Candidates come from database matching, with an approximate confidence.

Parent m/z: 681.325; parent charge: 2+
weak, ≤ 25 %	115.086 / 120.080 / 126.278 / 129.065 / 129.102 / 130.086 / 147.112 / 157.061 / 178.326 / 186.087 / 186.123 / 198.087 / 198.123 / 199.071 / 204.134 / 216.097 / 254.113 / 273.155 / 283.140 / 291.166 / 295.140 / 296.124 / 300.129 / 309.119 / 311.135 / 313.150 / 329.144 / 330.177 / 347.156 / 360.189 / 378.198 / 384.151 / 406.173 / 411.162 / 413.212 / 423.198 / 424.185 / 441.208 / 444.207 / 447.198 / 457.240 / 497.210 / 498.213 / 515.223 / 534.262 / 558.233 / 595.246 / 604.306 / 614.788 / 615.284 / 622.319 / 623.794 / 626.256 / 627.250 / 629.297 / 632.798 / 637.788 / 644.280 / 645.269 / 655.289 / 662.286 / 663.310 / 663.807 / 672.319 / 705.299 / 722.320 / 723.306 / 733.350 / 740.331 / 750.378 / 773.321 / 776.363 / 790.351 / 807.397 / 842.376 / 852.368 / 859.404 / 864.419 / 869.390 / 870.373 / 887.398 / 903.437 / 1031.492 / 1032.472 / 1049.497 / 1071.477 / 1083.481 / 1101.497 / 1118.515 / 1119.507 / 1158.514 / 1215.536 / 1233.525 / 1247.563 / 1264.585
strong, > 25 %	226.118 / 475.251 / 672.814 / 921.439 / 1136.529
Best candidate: PQSQGGGQFPSSGK
Confidence: confident
Molecular formula: C57H88N18O21
Share of listed intensity explained: 86%
Backbone bonds with an ion: 13 of 13
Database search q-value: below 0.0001
Precursor neutral mass: 1360.635 Da
Peptide ends: one end was not made by the enzyme
Order taken from the database: none
Explained peaks:
  147.112 y1
  204.134 y2
  291.166 y3
  378.198 y4
  475.251 y5
  622.319 y6
  750.378 y7
  807.397 y8
  864.419 y9
  921.439 y10
  1049.497 y11
  1136.529 y12
  1264.585 y13
  632.798 y13^2
  226.118 b2
  313.150 b3
  441.208 b4
  740.331 b8
  887.398 b9
  1071.477 b11
  1158.514 b12
  1215.536 b13
  129.102 y1-18
  130.086 y1-17
  186.123 y2-18
  273.155 y3-18
  360.189 y4-18
  457.240 y5-18
  604.306 y6-18
  733.350 y7-17
  903.437 y10-18
  1031.492 y11-18
  1032.472 y11-17
  1118.515 y12-18
  1119.507 y12-17
  1247.563 y13-17
  623.794 y13-18^2
  295.140 b3-18
  296.124 b3-17
  423.198 b4-18
  424.185 b4-17
  595.246 b7-17
  722.320 b8-18
  723.306 b8-17
  869.390 b9-18
  870.373 b9-17
  198.123 a2
  413.212 a4
  859.404 a9
  672.319 precursor-18^2
  672.814 precursor-17^2
  186.087 internal QG
  198.087 internal QS-18
  216.097 internal QS
  300.129 internal QGGG
  329.144 internal PSSG
  120.080 imm F

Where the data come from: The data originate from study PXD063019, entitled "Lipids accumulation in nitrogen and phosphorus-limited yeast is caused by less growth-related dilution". Species listed for the study: Yarrowia lipolytica and Rhodotorula toruloides. Conditions of this sample: strain: IFO0880; material: cells; method: label-free data-dependent acquisition, Orbitrap Fusion Lumos. Proteolysis: trypsin. Precursors were fragmented using HCD.